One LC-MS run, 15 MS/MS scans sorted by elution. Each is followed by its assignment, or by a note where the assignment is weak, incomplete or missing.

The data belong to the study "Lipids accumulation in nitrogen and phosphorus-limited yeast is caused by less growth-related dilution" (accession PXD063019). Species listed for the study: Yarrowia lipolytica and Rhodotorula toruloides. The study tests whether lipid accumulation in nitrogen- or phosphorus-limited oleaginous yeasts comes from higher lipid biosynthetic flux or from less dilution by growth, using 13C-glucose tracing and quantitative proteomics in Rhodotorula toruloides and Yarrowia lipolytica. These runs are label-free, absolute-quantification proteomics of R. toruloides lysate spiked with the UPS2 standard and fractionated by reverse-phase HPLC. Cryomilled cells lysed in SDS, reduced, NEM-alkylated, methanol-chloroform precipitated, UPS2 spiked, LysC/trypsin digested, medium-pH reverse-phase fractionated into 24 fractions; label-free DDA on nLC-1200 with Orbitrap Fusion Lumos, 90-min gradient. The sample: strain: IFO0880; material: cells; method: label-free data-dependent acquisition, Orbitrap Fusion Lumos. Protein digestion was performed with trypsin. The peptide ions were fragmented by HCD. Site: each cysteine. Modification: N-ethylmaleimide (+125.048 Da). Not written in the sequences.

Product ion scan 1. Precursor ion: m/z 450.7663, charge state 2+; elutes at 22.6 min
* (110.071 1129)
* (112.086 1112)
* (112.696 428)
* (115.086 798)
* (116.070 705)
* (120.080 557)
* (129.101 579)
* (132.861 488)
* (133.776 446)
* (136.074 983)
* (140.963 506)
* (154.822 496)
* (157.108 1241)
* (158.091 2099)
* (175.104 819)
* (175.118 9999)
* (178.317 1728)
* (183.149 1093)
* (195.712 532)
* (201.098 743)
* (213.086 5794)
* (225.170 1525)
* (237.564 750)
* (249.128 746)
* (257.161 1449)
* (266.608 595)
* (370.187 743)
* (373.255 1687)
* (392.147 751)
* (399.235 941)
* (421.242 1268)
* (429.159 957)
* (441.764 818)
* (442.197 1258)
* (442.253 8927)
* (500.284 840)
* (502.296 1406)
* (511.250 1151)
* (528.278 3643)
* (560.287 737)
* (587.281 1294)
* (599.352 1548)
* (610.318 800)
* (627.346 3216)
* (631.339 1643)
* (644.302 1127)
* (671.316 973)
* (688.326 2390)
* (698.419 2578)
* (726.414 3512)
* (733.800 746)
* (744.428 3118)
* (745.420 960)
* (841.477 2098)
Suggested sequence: RLEEVVR - 95%
Chemical formula: C38H69N13O12
Cleavages seen: 6 of 6
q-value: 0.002
Peak annotations: 112.086 -> imm R-NH3 | 157.108 -> y1-H2O | 158.091 -> y1-NH3 | 175.118 -> y1 | 257.161 -> y2-NH3 | 373.255 -> y3 | 399.235 -> b3 | 441.764 -> precursor-H2O²⁺ | 442.253 -> precursor-NH3²⁺ | 500.284 -> a4 | 502.296 -> y4 | 511.250 -> b4-NH3 | 528.278 -> b4 | 599.352 -> a5 | 610.318 -> b5-NH3 | 627.346 -> b5 | 631.339 -> y5 | 698.419 -> a6 | 726.414 -> b6 | 744.428 -> y6

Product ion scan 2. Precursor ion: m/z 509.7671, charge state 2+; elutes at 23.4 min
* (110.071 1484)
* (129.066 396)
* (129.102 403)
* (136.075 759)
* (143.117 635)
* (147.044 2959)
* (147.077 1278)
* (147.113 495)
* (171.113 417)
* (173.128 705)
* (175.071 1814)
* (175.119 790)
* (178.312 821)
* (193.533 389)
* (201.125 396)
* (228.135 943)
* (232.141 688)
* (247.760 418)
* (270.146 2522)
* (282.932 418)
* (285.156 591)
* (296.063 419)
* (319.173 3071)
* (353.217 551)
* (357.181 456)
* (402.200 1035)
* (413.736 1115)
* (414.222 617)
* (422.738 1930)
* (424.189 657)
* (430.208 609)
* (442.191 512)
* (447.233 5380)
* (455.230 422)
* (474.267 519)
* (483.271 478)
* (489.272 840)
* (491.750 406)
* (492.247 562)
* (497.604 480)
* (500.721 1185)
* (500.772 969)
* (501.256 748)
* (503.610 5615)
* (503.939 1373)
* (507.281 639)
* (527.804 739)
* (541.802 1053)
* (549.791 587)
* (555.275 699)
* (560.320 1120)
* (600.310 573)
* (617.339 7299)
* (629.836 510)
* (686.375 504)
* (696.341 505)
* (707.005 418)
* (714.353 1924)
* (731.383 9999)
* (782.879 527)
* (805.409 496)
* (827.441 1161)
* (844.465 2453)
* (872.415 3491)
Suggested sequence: SSLNGIQGSR - 98%
Chemical formula: C40H71N15O16
Cleavages seen: 7 of 9
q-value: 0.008
Source protein: Uncharacterized protein (FGENESH: predicted gene_1.81, A0A0K3C6Y4)
Species: Rhodotorula toruloides
Peak annotations: 143.117 -> int. GI-CO | 147.077 -> a2 | 171.113 -> int. GI | 173.128 -> int. SL-CO | 175.071 -> b2 | 175.119 -> y1 | 201.125 -> int. SL | 228.135 -> int. LN | 270.146 -> b3-H2O | 285.156 -> int. LNG | 319.173 -> y3 | 402.200 -> b4 | 413.736 -> y8-H2O²⁺ | 414.222 -> y8-NH3²⁺ | 422.738 -> y8²⁺ | 430.208 -> y4-NH3 | 442.191 -> b5-NH3 | 447.233 -> y4 | 501.256 -> precursor-NH3²⁺ | 555.275 -> b6-NH3 | 560.320 -> y5 | 600.310 -> y6-NH3 | 617.339 -> y6 | 714.353 -> y7-NH3 | 731.383 -> y7 | 827.441 -> y8-NH3 | 844.465 -> y8

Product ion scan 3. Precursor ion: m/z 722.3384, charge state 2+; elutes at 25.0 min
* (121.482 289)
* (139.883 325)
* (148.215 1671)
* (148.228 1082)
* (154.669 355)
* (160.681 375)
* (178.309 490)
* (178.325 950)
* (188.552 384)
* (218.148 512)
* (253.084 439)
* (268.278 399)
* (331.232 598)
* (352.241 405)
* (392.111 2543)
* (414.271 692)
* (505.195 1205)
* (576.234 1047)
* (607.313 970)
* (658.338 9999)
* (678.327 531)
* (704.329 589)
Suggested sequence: unidentified

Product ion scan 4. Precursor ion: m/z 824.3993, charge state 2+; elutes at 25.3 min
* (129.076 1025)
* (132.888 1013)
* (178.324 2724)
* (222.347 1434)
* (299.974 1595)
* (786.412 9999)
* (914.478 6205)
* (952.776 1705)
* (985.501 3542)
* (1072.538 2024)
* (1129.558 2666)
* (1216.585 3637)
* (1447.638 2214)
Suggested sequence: SLSGSSGSAGAPSAATSPR - 90%
Chemical formula: C65H110N22O28
Cleavages seen: 6 of 18
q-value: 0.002
Source protein: BY PROTMAP: gi|647403442|emb|CDR49556.1| RHTO0S28e00342g1_1 [Rhodosporidium toruloides] (FGENESH: predicted gene_5.247, A0A0K3CI09)
Species: Rhodotorula toruloides
Peak annotations: 786.412 -> y8 | 914.478 -> y10 | 985.501 -> y11 | 1072.538 -> y12 | 1129.558 -> y13 | 1216.585 -> y14

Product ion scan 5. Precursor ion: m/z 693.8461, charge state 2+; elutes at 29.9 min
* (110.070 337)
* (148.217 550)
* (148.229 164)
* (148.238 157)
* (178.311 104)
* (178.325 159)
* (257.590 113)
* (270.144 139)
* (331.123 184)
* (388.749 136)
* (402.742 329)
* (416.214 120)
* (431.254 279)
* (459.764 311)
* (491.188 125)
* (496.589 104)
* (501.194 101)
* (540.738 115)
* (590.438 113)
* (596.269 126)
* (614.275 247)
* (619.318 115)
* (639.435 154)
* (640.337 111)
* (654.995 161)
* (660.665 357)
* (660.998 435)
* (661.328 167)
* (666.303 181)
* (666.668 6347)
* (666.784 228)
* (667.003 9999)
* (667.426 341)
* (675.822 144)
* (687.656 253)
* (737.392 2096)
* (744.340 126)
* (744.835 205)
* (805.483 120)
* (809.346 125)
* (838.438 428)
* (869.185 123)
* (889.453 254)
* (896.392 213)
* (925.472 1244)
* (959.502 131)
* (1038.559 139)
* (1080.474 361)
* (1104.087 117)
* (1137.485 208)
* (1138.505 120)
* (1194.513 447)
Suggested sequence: SSSSLSTPPSSPPR - 90%
Chemical formula: C57H95N17O23
Cleavages seen: 5 of 13
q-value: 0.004
Peak annotations: 331.123 -> b4-H2O | 640.337 -> y6 | 737.392 -> y7 | 838.438 -> y8 | 925.472 -> y9 | 1038.559 -> y10

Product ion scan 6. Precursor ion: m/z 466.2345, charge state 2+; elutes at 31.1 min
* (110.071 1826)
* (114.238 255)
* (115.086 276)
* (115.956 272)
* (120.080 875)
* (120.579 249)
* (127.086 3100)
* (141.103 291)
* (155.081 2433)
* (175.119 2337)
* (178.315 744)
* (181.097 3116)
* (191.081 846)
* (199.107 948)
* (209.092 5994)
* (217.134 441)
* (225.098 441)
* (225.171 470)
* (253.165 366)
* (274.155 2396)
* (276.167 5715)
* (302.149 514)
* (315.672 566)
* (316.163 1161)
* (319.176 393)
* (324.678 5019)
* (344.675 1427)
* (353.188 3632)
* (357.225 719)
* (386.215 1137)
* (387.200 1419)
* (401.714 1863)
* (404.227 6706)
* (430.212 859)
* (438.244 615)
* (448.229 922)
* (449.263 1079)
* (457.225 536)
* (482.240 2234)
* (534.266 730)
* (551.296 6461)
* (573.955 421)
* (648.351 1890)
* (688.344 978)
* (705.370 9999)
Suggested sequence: EPGPFQTR - 99%
Chemical formula: C41H62N12O13
Cleavages seen: 7 of 7
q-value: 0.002
Peak annotations: 120.080 -> imm F | 127.086 -> int. PG-CO | 155.081 -> int. PG | 175.119 -> y1 | 199.107 -> a2 | 209.092 -> b2-H2O | 276.167 -> y2 | 302.149 -> int. GPF | 315.672 -> y5-H2O²⁺ | 316.163 -> y5-NH3²⁺ | 324.678 -> y5²⁺ | 344.675 -> y6-NH3²⁺ | 353.188 -> y6²⁺ | 386.215 -> y3-H2O | 387.200 -> y3-NH3 | 401.714 -> y7²⁺ | 404.227 -> y3 | 430.212 -> int. GPFQ | 534.266 -> y4-NH3 | 551.296 -> y4 | 648.351 -> y5 | 688.344 -> y6-NH3 | 705.370 -> y6

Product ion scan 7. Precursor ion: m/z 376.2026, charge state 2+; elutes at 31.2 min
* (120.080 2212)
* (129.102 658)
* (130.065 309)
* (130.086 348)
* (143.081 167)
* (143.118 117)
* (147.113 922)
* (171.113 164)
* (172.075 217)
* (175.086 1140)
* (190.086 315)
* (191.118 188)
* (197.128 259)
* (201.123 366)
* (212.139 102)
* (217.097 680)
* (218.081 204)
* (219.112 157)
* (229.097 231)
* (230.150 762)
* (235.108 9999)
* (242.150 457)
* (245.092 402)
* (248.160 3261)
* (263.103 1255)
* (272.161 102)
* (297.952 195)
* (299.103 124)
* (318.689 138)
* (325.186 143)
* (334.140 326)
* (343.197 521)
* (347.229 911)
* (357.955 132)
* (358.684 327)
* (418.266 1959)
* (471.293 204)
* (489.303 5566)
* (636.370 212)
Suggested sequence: DFAAVTK - 95%
Chemical formula: C34H54N8O11
Cleavages seen: 6 of 6
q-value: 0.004
Peak annotations: 120.080 -> imm F | 129.102 -> y1-H2O | 130.086 -> y1-NH3 | 143.081 -> int. AA | 143.118 -> int. AV-CO | 147.113 -> y1 | 171.113 -> int. AV | 191.118 -> int. FA-CO | 201.123 -> y4-NH3²⁺ | 219.112 -> int. FA | 230.150 -> y2-H2O | 235.108 -> a2 | 242.150 -> int. AAV | 245.092 -> b2-H2O | 248.160 -> y2 | 263.103 -> b2 | 272.161 -> int. AVT | 318.689 -> y6²⁺ | 334.140 -> b3 | 343.197 -> int. AAVT | 347.229 -> y3 | 418.266 -> y4 | 471.293 -> y5-H2O | 489.303 -> y5 | 636.370 -> y6

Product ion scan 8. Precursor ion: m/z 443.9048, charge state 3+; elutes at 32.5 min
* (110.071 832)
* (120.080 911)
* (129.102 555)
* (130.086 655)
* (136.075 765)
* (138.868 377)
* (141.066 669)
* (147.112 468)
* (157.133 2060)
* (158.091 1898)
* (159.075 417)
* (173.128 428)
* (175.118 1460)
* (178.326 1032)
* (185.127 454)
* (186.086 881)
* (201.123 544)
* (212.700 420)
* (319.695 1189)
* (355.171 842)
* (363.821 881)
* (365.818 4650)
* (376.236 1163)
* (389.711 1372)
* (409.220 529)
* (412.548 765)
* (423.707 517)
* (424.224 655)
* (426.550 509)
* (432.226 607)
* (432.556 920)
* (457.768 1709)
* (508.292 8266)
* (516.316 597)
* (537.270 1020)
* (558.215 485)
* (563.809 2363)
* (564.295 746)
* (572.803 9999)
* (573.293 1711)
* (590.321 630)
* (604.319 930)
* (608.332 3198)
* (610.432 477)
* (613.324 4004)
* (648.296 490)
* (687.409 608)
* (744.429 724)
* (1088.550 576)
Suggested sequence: NAETYLHRIGR - 98%
Chemical formula: C57H92N20O17
Cleavages seen: 7 of 10
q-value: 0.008
Peak annotations: 110.071 -> imm H | 136.075 -> imm Y | 158.091 -> a2 | 175.118 -> y1 | 186.086 -> b2 | 319.695 -> y5²⁺ | 376.236 -> y6²⁺ | 457.768 -> y7²⁺ | 508.292 -> y8²⁺ | 563.809 -> y9-H2O²⁺ | 564.295 -> y9-NH3²⁺ | 608.332 -> y10²⁺

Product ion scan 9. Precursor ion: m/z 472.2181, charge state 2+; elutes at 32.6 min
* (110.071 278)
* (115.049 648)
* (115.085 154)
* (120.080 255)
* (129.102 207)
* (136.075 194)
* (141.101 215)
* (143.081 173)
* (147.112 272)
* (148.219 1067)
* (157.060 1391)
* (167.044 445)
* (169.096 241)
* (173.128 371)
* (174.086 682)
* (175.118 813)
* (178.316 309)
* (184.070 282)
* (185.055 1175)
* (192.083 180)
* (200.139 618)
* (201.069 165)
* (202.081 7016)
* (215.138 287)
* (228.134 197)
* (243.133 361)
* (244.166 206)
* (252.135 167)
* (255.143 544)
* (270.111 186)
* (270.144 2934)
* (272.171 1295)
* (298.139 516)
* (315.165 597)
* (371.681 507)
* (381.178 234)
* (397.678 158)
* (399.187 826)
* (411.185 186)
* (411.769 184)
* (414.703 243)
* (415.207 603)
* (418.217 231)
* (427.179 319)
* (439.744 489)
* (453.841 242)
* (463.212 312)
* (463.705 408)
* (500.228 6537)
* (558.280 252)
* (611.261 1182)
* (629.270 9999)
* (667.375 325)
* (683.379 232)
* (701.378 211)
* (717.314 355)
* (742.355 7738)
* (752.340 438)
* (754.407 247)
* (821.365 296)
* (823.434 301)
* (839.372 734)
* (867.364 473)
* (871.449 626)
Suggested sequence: SNIECPR - 90%
Chemical formula: C38H62N12O14S
Cleavages seen: 5 of 6
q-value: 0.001
Peak annotations: 174.086 -> a2 | 175.118 -> y1 | 184.070 -> b2-H2O | 185.055 -> b2-NH3 | 200.139 -> int. NI-CO | 202.081 -> b2 | 215.138 -> int. IE-CO | 228.134 -> int. NI | 243.133 -> int. IE | 255.143 -> y2-NH3 | 272.171 -> y2 | 298.139 -> b3-NH3 | 315.165 -> b3 | 371.681 -> y5²⁺ | 427.179 -> b4-NH3 | 463.212 -> precursor-H2O²⁺ | 463.705 -> precursor-NH3²⁺ | 500.228 -> y3 | 611.261 -> y4-H2O | 629.270 -> y4 | 742.355 -> y5 | 839.372 -> y6-NH3

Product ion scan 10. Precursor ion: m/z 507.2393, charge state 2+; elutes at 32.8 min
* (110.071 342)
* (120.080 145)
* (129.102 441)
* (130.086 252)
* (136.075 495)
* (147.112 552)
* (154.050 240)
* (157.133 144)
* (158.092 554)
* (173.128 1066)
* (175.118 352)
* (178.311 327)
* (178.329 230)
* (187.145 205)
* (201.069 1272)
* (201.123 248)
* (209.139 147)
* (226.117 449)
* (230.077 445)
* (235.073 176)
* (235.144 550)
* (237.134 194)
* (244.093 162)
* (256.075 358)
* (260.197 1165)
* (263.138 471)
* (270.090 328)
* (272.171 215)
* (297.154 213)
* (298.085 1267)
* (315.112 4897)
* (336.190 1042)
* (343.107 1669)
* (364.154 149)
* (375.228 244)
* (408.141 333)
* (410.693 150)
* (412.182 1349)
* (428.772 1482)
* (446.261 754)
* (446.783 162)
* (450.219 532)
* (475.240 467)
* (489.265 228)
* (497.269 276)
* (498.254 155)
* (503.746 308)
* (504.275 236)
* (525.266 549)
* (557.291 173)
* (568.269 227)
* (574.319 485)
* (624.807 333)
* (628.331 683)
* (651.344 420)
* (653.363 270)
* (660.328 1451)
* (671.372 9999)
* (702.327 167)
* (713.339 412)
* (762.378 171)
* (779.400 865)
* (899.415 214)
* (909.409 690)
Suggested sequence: SM[+15.9949]QFESLR - 80%
Peak annotations: 120.080 -> imm F | 158.092 -> y1-NH3 | 175.118 -> y1 | 235.073 -> b2 | 375.228 -> y3 | 475.240 -> precursor-CH4SO²⁺ | 504.275 -> y4 | 651.344 -> y5 | 762.378 -> y6-NH3 | 779.400 -> y6 | 909.409 -> y7-NH3

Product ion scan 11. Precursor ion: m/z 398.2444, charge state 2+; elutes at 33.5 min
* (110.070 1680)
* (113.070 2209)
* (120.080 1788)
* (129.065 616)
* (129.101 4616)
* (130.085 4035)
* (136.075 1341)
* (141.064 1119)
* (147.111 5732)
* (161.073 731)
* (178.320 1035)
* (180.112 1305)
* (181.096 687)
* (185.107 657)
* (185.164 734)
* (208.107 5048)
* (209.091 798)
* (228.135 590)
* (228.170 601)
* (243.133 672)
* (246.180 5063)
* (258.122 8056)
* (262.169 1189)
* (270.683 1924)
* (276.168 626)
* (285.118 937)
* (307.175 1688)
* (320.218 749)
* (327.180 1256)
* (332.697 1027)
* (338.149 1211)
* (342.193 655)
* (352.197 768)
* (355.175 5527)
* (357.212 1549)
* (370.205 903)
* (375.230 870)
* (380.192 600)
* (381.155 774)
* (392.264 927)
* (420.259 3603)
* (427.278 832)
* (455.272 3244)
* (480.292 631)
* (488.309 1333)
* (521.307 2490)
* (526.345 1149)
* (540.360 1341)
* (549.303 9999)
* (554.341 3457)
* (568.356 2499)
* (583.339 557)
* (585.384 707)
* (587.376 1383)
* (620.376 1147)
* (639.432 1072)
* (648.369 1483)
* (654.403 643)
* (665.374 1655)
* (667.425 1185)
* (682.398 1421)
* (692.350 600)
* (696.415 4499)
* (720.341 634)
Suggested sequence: unknown

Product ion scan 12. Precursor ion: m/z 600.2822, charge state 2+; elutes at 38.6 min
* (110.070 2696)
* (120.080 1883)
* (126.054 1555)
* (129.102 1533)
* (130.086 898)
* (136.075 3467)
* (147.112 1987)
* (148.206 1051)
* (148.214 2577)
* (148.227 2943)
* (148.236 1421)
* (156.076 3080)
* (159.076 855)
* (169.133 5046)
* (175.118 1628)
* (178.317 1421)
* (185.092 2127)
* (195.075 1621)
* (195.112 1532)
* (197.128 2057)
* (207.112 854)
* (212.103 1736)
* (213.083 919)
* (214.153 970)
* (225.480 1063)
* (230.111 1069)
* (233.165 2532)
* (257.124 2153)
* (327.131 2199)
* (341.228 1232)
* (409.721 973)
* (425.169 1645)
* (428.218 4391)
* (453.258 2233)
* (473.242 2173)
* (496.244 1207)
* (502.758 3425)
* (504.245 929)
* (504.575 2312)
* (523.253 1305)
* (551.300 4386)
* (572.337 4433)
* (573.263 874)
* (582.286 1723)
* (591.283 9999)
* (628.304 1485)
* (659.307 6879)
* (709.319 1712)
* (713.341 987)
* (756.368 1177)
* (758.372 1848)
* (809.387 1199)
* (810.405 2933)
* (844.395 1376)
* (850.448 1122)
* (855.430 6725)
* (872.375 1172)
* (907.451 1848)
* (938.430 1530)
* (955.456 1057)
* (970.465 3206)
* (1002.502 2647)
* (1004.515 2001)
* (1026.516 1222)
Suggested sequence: QTDPVADYYK - 95%
Chemical formula: C54H78N12O19
Cleavages seen: 6 of 9
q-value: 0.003
Peak annotations: 129.102 -> y1-H2O | 130.086 -> y1-NH3 | 136.075 -> imm Y | 147.112 -> y1 | 212.103 -> b2-H2O | 213.083 -> b2-NH3 | 230.111 -> b2 | 327.131 -> b3-H2O | 425.169 -> b4-NH3 | 428.218 -> y7²⁺ | 473.242 -> y3 | 523.253 -> b5-H2O | 591.283 -> precursor-H2O²⁺ | 659.307 -> y5 | 709.319 -> b7-H2O | 758.372 -> y6 | 855.430 -> y7 | 872.375 -> b8-H2O | 970.465 -> y8

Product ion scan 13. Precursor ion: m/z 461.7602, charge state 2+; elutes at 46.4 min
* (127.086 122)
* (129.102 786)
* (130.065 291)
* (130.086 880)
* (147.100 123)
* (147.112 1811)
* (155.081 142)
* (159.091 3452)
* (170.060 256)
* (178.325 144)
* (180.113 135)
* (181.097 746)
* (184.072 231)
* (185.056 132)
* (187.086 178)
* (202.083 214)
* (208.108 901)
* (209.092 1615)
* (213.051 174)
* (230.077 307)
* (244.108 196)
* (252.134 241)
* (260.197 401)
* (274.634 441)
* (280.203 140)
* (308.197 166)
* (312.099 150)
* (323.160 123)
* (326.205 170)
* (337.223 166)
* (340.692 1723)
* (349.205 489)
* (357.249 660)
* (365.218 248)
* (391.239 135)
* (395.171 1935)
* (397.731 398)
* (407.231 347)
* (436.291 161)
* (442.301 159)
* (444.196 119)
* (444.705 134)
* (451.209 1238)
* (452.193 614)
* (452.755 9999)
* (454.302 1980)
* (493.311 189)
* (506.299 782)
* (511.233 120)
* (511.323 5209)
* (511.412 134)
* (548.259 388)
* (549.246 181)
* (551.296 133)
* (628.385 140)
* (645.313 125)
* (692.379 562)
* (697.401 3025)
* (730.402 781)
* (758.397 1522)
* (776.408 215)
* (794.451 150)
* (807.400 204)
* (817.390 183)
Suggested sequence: QPWGPPLK - 99%
Chemical formula: C45H67N11O10
Cleavages seen: 7 of 7
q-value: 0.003
Peak annotations: 127.086 -> int. GP-CO | 129.102 -> y1-H2O | 130.086 -> y1-NH3 | 147.112 -> y1 | 155.081 -> int. GP | 159.091 -> imm W | 208.108 -> b2-H2O | 209.092 -> b2-NH3 | 244.108 -> int. WG | 252.134 -> int. GPP | 260.197 -> y2 | 308.197 -> int. PPL | 340.692 -> y6-NH3²⁺ | 349.205 -> y6²⁺ | 357.249 -> y3 | 365.218 -> int. GPPL | 395.171 -> b3-NH3 | 397.731 -> y7²⁺ | 436.291 -> y4-H2O | 451.209 -> b4-H2O | 452.193 -> b4-NH3 | 452.755 -> precursor-H2O²⁺ | 454.302 -> y4 | 511.323 -> y5 | 548.259 -> b5-H2O | 549.246 -> b5-NH3 | 645.313 -> b6-H2O | 697.401 -> y6 | 758.397 -> b7-H2O | 776.408 -> b7 | 794.451 -> y7

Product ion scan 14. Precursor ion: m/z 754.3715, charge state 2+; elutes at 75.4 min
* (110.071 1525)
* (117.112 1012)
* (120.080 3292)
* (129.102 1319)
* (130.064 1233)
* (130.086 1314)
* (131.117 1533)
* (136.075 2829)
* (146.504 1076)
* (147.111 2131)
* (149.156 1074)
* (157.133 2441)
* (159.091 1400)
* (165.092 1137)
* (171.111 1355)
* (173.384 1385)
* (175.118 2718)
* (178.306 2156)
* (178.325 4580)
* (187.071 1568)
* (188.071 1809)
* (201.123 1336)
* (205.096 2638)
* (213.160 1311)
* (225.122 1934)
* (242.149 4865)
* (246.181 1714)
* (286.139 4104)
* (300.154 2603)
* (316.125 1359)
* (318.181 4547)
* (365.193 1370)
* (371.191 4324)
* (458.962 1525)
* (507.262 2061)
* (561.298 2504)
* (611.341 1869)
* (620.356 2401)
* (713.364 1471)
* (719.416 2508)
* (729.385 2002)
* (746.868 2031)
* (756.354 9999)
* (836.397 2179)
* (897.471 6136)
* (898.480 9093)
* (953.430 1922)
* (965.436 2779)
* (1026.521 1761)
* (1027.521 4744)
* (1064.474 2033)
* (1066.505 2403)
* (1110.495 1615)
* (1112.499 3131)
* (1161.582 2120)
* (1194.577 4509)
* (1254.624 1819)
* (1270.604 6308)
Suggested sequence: none found

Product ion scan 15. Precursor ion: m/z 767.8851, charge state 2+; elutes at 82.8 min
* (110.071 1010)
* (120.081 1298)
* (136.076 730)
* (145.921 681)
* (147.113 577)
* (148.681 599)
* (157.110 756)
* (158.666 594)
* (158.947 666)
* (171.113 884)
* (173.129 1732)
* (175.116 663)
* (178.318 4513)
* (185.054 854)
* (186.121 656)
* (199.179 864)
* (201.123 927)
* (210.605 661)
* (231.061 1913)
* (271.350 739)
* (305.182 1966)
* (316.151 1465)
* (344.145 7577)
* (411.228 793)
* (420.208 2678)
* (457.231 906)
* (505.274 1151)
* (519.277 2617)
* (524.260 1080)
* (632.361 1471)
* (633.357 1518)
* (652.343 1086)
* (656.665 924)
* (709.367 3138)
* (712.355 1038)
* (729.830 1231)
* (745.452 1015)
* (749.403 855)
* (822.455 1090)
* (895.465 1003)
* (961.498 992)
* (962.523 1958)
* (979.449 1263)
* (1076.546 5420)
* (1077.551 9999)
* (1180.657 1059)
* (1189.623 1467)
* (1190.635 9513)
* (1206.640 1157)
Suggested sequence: no confident match